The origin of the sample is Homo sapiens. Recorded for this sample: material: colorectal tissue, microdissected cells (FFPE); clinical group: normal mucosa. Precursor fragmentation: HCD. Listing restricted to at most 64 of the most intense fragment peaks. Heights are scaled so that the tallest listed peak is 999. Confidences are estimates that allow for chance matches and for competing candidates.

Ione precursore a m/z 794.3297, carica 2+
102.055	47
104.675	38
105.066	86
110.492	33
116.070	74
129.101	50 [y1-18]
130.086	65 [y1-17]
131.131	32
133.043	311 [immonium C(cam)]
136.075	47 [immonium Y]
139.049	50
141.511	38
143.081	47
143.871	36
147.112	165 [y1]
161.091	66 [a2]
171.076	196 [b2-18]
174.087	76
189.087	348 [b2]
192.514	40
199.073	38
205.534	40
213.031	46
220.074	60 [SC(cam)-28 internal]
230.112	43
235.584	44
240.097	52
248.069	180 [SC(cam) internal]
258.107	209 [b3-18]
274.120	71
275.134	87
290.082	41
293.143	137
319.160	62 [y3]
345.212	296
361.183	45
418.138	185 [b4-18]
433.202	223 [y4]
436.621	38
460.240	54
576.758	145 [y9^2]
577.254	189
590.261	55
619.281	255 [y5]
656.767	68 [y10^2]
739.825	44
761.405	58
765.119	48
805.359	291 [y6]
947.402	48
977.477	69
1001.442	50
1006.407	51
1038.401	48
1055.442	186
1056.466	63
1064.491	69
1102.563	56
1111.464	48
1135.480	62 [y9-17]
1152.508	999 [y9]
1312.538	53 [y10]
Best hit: STSC(cam)PSYWWNGDK [very high, 99%]
PTMs: carbamidomethylation on C4
Molecular formula: C70H94N18O23S
Calculated monoisotopic mass: 1586.6460 Da
Bonds covered: 8 of 12